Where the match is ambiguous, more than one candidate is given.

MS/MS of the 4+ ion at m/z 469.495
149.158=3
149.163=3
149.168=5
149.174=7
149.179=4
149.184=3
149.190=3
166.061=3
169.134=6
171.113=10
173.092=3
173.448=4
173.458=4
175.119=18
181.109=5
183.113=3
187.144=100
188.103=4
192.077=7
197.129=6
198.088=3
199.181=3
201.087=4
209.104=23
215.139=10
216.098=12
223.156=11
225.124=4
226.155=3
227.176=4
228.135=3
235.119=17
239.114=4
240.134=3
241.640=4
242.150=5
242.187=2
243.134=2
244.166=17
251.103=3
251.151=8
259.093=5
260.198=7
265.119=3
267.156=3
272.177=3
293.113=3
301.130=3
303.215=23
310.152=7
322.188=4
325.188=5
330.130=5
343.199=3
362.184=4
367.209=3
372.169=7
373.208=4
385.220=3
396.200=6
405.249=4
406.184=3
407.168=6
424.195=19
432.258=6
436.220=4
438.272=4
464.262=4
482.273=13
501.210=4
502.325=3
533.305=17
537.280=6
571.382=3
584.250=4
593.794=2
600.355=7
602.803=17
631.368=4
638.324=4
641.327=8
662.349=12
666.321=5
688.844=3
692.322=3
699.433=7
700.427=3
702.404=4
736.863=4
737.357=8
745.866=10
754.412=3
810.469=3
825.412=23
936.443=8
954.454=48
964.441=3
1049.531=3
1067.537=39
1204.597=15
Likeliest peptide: GITINTAHIEYETEKR, almost certain
Molecular formula: C81H131N23O28
Calculated mass: 1873.9534 Da
Share of listed intensity explained: 40%
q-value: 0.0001
From protein: Elongation factor Tu (tuf, Q8R603)
Order not fixed by the main ion series: G1-I2, T3-I4
Assigned peaks: 954.454: y7, 1067.537: y8, 825.412: y6, 303.215: y2, 424.195: int NTAH, 175.119: y1, 602.803: y9++, 533.305: y4, 244.166: a3, 1204.597: y9, 662.349: y5, 745.866: y12++, 171.113: b2, 936.443: y7-H2O, 737.357: y12-NH3++, 310.152: int TAH, 432.258: y3, 638.324: y10++, 322.188: int AHI, 736.863: y12-H2O++, 688.844: y11++, 267.156: y4++, 1049.531: y8-H2O, 593.794: y9-H2O++

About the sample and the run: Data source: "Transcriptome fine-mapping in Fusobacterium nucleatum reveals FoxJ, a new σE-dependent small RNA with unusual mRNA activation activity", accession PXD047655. The sample analysed here came from Fusobacterium nucleatum subsp. nucleatum ATCC 23726. Experimental condition: strain: ATCC 23726; material: cells; genome: NZ_CP028109.1. Cleaved with trypsin. Precursors were fragmented using HCD; instrument: Orbitrap Fusion.